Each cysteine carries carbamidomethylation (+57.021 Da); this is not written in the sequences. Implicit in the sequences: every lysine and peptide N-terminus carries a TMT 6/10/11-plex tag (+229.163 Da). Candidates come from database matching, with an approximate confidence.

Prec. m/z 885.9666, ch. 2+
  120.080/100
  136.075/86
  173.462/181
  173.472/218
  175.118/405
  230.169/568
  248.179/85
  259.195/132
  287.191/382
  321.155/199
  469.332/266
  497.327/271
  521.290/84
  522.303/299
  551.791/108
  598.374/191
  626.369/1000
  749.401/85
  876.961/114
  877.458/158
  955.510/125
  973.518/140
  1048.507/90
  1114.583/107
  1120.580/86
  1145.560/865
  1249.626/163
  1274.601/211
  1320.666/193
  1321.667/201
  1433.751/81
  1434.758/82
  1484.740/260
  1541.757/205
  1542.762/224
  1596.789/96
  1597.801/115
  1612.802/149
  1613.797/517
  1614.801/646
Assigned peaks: 175.118 is y1 +R, 522.303 is y4 +AIY, 1048.507 is y8, 1145.560 is y9 +P, 1274.601 is y10 +E, 1484.740 is y12 +PI, 287.191 is b1 +G, 497.327 is b3 +PI, 626.369 is b4 +E, 973.518 is b7 +PYS, 1120.580 is b8 +F, 1249.626 is b9 +E, 1320.666 is b10 +A, 1433.751 is b11 +I, 321.155 is y2-NH3, 955.510 is b7-H2O, 259.195 is a1, 469.332 is a3, 598.374 is a4, 876.961 is prec-H2O^2+, 877.458 is prec-NH3^2+, 120.080 is immonium F, 136.075 is immonium Y, 230.169 is tag ion, 1321.667 is b10 isotope, 1434.758 is b11 isotope
Candidate: GPIEPYSFEAIYR - confident, 99%
Modifications: only the fixed ones | Elemental formula: C81[13C]4H124N17[15N]O23 | Calculated monoisotopic mass: 1769.9191 Da | Precursor error: -0.3 ppm | Bond coverage: 10 of 12 | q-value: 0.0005 | Source protein: Transcription initiation factor TFIID subunit-like protein (CTHT_0068280, G0SH10) | Precursor neutral mass: 1769.919 Da

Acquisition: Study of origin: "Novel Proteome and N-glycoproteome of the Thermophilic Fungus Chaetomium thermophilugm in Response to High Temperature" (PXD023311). Species of origin: Thermochaetoides thermophila. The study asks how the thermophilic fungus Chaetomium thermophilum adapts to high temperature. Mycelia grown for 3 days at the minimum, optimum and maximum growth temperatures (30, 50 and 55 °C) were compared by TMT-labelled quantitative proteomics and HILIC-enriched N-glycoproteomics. Recorded for this sample: strain: CGMCC 3.17990; material: mycelium; medium: CCM medium; time: 3 days growth; temperature: 30, 50 and 55 °C mixed in one TMT set; fraction: 5. Proteolysis: trypsin. Fragment spectra were generated by HCD and measured on Q Exactive Plus.